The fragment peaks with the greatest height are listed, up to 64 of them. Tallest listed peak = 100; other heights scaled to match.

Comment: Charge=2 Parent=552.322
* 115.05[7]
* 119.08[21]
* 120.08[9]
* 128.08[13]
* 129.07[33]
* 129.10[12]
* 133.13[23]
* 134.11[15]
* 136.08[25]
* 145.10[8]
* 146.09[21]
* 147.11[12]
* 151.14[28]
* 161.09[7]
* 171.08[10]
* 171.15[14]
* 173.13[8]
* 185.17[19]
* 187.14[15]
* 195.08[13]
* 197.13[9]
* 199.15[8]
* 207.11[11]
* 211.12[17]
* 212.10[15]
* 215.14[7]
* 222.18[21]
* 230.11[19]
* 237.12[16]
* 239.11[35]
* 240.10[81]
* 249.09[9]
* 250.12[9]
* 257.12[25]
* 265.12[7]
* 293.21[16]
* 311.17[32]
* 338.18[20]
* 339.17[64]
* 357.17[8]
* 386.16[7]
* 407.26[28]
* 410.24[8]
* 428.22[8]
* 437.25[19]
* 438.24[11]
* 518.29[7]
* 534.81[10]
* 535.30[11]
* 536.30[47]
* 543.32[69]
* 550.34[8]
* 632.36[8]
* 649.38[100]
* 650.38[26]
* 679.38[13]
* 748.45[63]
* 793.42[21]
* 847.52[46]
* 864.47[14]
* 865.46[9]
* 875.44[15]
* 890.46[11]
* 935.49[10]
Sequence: QQVVLENAAK[Label:2H(4)]
P(correct): 99%
Also possible: n/a
Modified residues: a SILAC label on K10; Formula: C47H78[2H]4N14O16; Intensity explained: 62%; Backbone bonds with an ion: 8 of 9; Residues the ladder does not order: none
Identified fragments:
y(6): 649.38
b(2)-NH3: 240.10
precursor-H2O²⁺: 543.32
b(3)-NH3: 339.17
y(7): 748.45
y(5): 536.30
y(8): 847.52
b(2)-H2O: 239.11
y(1): 151.14
y(4): 407.26
b(2): 257.12
y(1)-H2O: 133.13
b(7)-H2O: 793.42
y(2): 222.18
b(3)-H2O: 338.18
b(4)-H2O: 437.25
y(3): 293.21
y(1)-NH3: 134.11
int. VV-CO: 171.15
b(6)-H2O: 679.38
b(4)-NH3: 438.24
b(9)-H2O: 935.49
int. VV: 199.15
int. LENA: 428.22
y(6)-NH3: 632.36
b(5)-H2O: 550.34
y(5)-H2O: 518.29

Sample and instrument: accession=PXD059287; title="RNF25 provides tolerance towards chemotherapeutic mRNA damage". The sample was sourced from Homo sapiens. Conditions of this sample: strain: HAP1; material: cells; dose: 5 µM; time: 4 hours; extract: diGly (ubiquitin remnant) peptide enrichment. Proteins were cut into peptides with trypsin. Measured on Q Exactive Plus (HCD).